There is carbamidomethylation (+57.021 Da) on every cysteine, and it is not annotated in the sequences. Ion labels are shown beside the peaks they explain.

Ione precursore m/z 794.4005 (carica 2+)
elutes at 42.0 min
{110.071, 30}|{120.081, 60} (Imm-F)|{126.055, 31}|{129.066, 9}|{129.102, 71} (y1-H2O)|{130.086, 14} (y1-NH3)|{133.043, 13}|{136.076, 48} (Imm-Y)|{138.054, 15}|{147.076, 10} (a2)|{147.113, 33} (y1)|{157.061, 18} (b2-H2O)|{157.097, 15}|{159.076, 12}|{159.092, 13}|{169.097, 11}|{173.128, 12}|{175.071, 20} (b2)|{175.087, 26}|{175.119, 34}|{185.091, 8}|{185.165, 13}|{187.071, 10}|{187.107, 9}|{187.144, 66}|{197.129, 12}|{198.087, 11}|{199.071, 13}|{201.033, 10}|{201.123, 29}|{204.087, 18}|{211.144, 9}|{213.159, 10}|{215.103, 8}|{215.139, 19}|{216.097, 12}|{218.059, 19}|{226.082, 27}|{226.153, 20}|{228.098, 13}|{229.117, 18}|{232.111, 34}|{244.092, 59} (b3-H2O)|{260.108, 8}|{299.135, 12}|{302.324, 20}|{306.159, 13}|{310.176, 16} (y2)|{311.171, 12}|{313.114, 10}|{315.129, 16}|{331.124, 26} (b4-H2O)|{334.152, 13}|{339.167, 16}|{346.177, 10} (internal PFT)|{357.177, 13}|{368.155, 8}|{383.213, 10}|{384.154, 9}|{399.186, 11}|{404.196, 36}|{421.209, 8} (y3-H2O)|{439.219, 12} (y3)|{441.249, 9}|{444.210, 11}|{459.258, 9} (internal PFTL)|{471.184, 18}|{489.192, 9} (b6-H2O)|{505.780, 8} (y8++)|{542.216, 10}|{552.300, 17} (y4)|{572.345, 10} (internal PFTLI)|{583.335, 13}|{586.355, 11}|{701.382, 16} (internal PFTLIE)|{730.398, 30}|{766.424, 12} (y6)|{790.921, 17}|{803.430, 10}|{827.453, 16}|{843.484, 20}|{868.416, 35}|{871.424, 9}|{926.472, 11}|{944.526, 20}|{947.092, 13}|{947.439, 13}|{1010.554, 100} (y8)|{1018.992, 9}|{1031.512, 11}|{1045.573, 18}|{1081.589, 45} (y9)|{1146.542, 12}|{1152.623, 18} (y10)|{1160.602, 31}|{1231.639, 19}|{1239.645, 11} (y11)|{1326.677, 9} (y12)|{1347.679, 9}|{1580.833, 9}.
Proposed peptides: {"SSSSSAAPFTLIEYK": "99%"}
Modifications: none; Elemental formula: C71H110N16O25; Explained intensity: 36%; Bonds covered: 11 of 14; Observed mass: 1586.786 Da; Order taken from the database: P8-F9, T10-L11

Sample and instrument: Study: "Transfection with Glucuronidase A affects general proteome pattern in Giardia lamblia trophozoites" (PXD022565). Species: Giardia duodenalis assemblage B. Trophozoite pellets lysed in 8 M urea, reduced, alkylated, acetone precipitated, trypsin digested; 500 ng injected in triplicate on EASY-nLC 1000 C18 60 min gradient, Q Exactive HF, top-15 data-dependent acquisition. Recorded for this sample: strain: WBC6; material: trophozoites; genotype: wild type (untransfected); medium: modified TYI-S-33. Peptides were produced with trypsin as the protease. Recorded with HCD fragmentation (instrument: Q Exactive HF).